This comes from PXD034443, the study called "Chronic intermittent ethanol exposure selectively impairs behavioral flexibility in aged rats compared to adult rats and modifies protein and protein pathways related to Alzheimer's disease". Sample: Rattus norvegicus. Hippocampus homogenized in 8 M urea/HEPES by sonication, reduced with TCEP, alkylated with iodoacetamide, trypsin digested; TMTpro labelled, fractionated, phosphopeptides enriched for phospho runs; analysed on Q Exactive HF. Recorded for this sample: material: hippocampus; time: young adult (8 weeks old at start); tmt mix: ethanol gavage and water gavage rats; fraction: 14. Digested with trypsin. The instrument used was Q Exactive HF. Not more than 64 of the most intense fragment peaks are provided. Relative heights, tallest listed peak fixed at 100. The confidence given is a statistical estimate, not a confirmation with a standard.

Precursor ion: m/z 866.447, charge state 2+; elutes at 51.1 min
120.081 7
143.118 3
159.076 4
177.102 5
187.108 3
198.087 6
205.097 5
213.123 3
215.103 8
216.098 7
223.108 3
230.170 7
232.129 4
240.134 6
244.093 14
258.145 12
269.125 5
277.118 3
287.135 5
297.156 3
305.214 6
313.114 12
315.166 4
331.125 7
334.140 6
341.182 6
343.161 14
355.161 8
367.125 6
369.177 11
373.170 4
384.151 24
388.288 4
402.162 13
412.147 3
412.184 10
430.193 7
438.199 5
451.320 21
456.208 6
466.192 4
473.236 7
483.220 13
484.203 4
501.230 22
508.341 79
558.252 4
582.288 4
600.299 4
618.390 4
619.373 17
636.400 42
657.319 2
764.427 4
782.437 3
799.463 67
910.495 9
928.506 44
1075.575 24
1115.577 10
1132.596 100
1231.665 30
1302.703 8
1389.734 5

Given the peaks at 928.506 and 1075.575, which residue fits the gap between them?
The separation is 147.069, consistent with phenylalanine (F) at residue mass 147.068.

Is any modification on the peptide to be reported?
Yes. Modification(s): a TMTpro tag on K13.

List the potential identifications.
VDQSAVGFEYQGK[TMTpro]
ID confidence: 99%
Not ruled out: nothing close

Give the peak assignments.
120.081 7 immonium F
143.118 3 n/a
159.076 4 int(SA)
177.102 5 int(GF-CO)
187.108 3 a2
198.087 6 int(QS-H2O)
205.097 5 int(GF)
213.123 3 n/a
215.103 8 b2
216.098 7 int(QS)
223.108 3 n/a
230.170 7 n/a
232.129 4 n/a
240.134 6 int(SAV-H2O)
244.093 14 int(DQ)
258.145 12 int(SAV)
269.125 5 int(QSA-H2O)
277.118 3 int(FE)
287.135 5 int(QSA)
297.156 3 n/a
305.214 6 tag ion
313.114 12 int(DQS-H2O)
315.166 4 a3
331.125 7 int(DQS)
334.140 6 int(GFE)
341.182 6 n/a
343.161 14 b3
355.161 8 n/a
367.125 6 n/a
369.177 11 n/a
373.170 4 n/a
384.151 24 n/a
388.288 4 n/a
402.162 13 int(DQSA)
412.147 3 n/a
412.184 10 b4-H2O
430.193 7 b4
438.199 5 n/a
451.320 21 y1
456.208 6 n/a
466.192 4 n/a
473.236 7 a5
483.220 13 b5-H2O
484.203 4 b5-NH3
501.230 22 b5
508.341 79 y2
558.252 4 n/a
582.288 4 b6-H2O
600.299 4 b6
618.390 4 y3-H2O
619.373 17 y3-NH3
636.400 42 y3
657.319 2 b7
764.427 4 n/a
782.437 3 y4-NH3
799.463 67 y4
910.495 9 y5-H2O
928.506 44 y5
1075.575 24 y6
1115.577 10 y7-NH3
1132.596 100 y7
1231.665 30 y8
1302.703 8 y9
1389.734 5 y10